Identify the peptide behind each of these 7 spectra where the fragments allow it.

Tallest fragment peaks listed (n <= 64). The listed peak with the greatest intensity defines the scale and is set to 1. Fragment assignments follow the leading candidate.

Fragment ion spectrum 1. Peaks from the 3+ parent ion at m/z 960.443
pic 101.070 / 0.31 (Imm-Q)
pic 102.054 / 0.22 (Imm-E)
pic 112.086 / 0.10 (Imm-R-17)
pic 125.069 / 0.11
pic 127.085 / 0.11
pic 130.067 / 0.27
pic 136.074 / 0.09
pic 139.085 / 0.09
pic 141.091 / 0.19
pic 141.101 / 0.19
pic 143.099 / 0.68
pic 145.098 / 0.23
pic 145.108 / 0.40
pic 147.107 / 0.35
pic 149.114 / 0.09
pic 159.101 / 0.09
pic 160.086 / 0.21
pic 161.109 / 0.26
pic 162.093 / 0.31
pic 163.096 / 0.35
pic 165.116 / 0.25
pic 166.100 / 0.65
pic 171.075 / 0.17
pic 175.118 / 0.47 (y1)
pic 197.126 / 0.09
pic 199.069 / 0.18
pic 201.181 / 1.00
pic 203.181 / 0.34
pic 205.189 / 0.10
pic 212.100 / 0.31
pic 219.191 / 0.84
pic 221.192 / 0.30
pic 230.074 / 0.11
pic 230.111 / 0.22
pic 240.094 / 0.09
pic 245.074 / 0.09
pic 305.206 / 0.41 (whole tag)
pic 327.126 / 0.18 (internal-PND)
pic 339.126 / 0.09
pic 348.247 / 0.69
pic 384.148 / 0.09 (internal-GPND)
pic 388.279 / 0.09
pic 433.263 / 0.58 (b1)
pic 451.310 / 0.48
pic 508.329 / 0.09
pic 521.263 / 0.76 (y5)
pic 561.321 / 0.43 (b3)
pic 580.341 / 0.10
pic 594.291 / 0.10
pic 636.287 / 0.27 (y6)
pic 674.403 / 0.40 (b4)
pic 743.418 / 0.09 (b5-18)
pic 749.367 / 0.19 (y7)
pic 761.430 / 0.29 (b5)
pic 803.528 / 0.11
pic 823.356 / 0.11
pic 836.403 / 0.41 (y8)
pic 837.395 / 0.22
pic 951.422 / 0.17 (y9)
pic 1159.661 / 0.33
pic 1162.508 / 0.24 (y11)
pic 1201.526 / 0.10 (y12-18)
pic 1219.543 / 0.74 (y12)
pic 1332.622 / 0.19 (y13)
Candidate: (+304.21)-QGALSS(+79.97)SESSTQIGPNDSLDSSATR
Probability correct: 45%
Other possibilities: (+304.21)-QGALSSS(+79.97)ESSTQIGPNDSLDSSATR (confidence 25%); (+304.21)-QGALSSSES(+79.97)STQIGPNDSLDSSATR (confidence 10%); (+304.21)-QGALSSSESS(+79.97)TQIGPNDSLDSSATR (confidence 5%); none of these (confidence 15%)
The fragments leave the site open.

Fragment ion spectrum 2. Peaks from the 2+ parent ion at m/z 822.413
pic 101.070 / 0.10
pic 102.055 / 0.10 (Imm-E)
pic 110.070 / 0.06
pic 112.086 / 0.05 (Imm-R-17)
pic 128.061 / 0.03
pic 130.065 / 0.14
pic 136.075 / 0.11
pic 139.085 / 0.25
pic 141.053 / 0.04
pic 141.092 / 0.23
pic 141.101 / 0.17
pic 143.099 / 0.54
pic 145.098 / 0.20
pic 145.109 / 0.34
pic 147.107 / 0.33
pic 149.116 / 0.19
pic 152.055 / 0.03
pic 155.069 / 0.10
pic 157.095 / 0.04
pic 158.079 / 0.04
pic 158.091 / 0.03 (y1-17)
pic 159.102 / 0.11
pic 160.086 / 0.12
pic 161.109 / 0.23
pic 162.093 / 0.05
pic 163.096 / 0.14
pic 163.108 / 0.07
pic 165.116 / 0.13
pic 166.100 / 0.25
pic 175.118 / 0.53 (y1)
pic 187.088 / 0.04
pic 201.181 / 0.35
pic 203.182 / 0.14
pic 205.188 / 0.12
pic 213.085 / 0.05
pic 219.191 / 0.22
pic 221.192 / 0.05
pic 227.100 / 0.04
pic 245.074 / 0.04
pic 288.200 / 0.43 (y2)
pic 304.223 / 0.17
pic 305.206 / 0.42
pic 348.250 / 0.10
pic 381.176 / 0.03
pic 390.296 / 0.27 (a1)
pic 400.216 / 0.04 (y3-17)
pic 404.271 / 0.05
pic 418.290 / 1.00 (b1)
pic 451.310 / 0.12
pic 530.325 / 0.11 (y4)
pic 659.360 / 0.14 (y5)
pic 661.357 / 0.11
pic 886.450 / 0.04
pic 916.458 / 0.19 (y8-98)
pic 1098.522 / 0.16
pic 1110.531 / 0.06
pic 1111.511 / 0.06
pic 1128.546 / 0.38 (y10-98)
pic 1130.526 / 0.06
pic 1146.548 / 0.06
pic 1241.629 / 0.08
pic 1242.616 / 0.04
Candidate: (+304.21)-IPDT(+79.97)SSELELR
Probability correct: 35%
Other possibilities: (+304.21)-IPDTS(+79.97)SELELR (confidence 35%); (+304.21)-IPDTSS(+79.97)ELELR (confidence 25%)
The fragments leave the site open.

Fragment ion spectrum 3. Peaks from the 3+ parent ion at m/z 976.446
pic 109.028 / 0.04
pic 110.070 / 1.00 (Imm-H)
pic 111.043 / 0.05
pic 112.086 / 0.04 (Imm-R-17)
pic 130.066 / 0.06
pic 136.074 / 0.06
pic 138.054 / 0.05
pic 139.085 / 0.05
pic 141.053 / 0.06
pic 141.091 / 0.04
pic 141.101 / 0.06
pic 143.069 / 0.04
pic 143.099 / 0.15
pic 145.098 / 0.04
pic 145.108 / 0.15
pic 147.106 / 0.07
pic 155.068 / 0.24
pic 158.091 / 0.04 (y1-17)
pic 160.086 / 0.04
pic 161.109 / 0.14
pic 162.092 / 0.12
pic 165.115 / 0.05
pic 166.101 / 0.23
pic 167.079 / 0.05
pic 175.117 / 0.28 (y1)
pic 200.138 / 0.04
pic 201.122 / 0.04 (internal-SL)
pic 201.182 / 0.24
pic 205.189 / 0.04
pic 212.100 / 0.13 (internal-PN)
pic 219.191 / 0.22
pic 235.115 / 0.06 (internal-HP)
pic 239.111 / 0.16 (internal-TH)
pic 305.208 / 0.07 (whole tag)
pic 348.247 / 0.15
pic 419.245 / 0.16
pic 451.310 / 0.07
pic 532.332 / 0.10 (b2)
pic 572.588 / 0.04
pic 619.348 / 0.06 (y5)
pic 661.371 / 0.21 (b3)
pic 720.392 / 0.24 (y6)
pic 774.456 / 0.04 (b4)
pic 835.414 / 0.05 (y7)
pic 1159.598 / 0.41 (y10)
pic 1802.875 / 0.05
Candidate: (+304.21)-NIEIS(+79.97)DDEDDTHPNIDTPSLFR
Probability correct: 65%
Other possibilities: (+304.21)-NIEISDDEDDT(+79.97)HPNIDTPSLFR (confidence 25%)
The fragments leave the site open.
Protein match: Hsp90 co-chaperone Cdc37 (Cdc37, Q24276)

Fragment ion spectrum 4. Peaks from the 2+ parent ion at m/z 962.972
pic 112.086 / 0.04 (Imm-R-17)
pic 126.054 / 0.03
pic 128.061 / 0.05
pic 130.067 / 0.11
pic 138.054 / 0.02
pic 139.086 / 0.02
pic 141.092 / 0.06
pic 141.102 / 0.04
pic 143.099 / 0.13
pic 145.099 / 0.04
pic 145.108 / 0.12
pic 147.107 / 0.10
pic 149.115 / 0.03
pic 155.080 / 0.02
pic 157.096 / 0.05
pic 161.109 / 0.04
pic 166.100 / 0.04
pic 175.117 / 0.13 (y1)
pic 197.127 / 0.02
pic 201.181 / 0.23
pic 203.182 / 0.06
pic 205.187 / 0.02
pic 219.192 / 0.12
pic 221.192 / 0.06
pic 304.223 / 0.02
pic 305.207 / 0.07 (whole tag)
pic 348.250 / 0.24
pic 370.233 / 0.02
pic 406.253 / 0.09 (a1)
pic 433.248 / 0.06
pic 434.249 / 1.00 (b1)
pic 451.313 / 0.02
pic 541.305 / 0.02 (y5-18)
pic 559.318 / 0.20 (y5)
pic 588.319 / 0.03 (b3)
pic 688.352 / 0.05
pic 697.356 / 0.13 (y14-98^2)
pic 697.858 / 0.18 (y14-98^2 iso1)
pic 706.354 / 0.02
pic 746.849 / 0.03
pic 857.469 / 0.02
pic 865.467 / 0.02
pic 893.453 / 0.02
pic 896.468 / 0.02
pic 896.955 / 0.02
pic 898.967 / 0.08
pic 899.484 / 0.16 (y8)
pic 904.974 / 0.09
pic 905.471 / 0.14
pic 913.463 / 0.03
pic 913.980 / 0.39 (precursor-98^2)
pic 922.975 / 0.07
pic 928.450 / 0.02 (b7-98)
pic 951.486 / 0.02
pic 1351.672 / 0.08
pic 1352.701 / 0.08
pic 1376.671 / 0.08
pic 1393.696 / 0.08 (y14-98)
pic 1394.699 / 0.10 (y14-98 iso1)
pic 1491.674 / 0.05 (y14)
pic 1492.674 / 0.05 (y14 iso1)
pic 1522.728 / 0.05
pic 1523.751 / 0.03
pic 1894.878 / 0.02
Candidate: (+304.21)-EPGPSSS(+79.97)PSRPVSTR
Probability correct: 60%
Other possibilities: (+304.21)-EPGPS(+79.97)SSPSRPVSTR (confidence 10%); (+304.21)-EPGPSS(+79.97)SPSRPVSTR (confidence 10%); (+304.21)-EPGPSSSPS(+79.97)RPVSTR (confidence 5%); none of these (confidence 15%)
The fragments leave the site open.
Protein match: AMO (Pkd2, Q6T3S5)

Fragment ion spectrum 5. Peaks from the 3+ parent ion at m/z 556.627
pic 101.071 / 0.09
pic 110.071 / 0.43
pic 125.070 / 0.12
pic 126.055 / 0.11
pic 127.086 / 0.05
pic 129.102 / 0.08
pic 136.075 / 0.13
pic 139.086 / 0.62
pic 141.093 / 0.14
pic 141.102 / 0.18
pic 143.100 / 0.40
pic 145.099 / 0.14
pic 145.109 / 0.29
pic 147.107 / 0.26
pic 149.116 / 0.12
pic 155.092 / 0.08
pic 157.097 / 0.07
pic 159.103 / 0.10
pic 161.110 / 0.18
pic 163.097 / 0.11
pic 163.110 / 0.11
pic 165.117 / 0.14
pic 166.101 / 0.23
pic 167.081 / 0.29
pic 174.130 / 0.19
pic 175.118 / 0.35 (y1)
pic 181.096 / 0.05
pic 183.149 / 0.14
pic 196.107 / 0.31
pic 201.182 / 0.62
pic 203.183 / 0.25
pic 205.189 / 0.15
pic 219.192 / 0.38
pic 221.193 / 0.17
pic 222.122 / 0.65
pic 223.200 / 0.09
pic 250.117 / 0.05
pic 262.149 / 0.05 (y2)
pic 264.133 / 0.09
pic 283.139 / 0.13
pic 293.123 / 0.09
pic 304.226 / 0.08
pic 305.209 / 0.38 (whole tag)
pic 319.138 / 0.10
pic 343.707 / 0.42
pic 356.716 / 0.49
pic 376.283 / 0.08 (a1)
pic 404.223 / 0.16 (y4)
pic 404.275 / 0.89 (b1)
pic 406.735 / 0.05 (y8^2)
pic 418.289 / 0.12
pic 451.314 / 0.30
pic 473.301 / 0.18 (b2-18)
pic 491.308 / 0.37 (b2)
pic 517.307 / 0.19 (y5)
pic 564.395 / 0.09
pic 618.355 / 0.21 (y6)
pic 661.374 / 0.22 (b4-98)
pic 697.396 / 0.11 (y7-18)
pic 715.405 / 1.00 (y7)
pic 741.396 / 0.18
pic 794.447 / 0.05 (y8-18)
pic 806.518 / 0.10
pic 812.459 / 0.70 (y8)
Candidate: (+304.21)-VSTS(+79.97)PPPTIAASR
Probability correct: 80%
Other possibilities: (+304.21)-VST(+79.97)SPPPTIAASR (confidence 15%)
The fragments leave the site open.

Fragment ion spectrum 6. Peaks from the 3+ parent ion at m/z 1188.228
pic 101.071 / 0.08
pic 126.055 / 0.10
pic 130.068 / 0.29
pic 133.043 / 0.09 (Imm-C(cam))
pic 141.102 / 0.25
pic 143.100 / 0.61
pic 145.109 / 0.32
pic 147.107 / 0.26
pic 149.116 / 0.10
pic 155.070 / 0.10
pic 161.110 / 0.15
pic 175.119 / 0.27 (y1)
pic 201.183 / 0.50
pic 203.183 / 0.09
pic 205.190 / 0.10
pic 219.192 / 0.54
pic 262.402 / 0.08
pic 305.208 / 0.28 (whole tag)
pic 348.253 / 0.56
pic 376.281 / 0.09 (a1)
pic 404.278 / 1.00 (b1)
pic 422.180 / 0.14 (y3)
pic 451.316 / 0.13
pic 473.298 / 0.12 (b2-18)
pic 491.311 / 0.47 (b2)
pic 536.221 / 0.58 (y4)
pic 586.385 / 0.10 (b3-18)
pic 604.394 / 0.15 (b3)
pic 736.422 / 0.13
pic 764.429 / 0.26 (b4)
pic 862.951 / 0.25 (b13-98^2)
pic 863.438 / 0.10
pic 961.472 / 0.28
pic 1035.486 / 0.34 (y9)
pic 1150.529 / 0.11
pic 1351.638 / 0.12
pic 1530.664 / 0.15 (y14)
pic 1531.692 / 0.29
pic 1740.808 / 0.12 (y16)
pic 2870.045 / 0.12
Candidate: (+304.21)-VSLC(+57.02)PPEPARTET(+79.97)PIPPADDALSIDNSC(+57.02)R
Probability correct: 70%
Other possibilities: (+304.21)-VSLC(+57.02)PPEPART(+79.97)ETPIPPADDALSIDNSC(+57.02)R (confidence 20%)
The fragments leave the site open.
Protein match: Isoform B of Microtubule-associated protein Jupiter (Jupiter, Q9I7K0-3)

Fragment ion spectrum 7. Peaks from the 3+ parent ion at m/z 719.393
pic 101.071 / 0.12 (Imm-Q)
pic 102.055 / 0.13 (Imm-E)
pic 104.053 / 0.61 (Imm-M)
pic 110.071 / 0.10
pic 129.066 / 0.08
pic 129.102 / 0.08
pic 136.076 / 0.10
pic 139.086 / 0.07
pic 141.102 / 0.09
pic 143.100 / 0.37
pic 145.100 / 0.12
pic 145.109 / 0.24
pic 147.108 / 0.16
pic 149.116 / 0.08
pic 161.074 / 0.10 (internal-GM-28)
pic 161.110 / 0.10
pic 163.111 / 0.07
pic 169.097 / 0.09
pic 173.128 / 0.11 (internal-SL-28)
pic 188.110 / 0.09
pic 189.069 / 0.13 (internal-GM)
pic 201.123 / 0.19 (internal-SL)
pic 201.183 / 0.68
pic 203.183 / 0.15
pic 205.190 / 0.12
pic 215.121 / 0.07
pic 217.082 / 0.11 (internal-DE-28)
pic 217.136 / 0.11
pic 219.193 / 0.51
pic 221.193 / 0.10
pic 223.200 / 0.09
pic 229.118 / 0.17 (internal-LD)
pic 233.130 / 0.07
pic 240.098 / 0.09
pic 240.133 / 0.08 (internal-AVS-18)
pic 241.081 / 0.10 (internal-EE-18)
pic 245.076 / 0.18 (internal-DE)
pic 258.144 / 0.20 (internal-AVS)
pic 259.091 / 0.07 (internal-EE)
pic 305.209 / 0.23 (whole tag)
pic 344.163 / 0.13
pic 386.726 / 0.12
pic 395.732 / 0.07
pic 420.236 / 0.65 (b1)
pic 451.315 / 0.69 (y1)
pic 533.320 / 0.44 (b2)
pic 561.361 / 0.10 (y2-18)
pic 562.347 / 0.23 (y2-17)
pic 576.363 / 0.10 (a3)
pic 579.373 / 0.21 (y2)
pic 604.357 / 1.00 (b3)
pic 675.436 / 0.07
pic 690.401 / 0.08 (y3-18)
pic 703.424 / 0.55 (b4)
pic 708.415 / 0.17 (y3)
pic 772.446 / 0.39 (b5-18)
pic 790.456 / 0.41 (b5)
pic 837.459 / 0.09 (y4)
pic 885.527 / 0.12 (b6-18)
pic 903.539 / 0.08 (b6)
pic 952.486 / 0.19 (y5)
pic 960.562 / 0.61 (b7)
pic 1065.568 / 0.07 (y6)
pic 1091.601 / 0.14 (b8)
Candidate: (+304.21)-DLAVSLGMLDEEQK(+304.21)
Probability correct: 99%
PTMs: an iTRAQ 8-plex tag on the N-terminus and an iTRAQ 8-plex tag on K14
Calculated monoisotopic mass: 2155.1656 Da
Explained intensity: 68%
Order not shown by the fragments: none

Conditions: The sample was obtained from Drosophila melanogaster. The study asks how Wolbachia (wMel) infection changes the phosphoproteome of the male reproductive system of Drosophila melanogaster, in relation to spermatogenesis. Male reproductive systems from Wolbachia-infected flies and uninfected (Wolbachia-free) flies were compared in three biological replicates each using iTRAQ labelling and phosphopeptide enrichment. Sample conditions: material: male reproductive system (testis, accessory gland, ejaculatory duct, ejaculatory bulb); extract: TiO2 phosphopeptide enrichment; mixed conditions: Wolbachia wMel-infected and uninfected males, 3 replicates each. Protein cleavage by trypsin. The measurements used Q Exactive HF as the mass spectrometer and HCD for fragmentation.